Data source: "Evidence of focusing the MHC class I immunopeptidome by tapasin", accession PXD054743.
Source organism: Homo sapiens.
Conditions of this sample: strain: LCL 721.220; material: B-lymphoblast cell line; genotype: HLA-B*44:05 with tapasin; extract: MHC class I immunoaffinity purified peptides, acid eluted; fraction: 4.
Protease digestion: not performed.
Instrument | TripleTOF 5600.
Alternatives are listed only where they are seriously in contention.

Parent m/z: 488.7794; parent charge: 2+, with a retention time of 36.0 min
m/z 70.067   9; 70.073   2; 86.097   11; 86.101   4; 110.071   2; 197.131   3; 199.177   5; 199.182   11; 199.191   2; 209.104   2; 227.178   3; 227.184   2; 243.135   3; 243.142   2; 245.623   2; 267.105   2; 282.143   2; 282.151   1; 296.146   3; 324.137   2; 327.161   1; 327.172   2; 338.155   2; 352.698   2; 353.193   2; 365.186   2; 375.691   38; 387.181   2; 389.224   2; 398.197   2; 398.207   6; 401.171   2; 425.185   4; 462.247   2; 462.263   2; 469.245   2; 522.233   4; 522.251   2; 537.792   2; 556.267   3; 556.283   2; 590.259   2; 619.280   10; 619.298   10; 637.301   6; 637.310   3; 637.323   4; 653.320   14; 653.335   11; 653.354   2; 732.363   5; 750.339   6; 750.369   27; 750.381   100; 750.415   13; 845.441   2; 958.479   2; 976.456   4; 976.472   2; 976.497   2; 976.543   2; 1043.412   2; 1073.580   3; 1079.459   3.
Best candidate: ILPPSAHEL 99%
PTMs: none
Precursor mass error: +5.4 ppm
Backbone bonds with an ion: 6 of 8
Protein match: Patatin-like phospholipase domain-containing protein 4 (PNPLA4, P41247)
Neutral mass: 975.544 Da
Assignments: Imm-P = 70.07 | Imm-L/I = 86.10 | Imm-H = 110.07 | a2 = 199.18 | int. AH = 209.10 | b2 = 227.18 | y2-H2O = 243.14 | int. HE = 267.11 | int. PPS = 282.14 | y6++ = 327.16 | y7++ = 375.69 | y3 = 398.21 | y4 = 469.25 | y5 = 556.27 | int. PPSAHE = 619.28 | y6 = 653.32 | y7-H2O = 732.36 | y7 = 750.38 | b8 = 845.44 | precursor = 976.54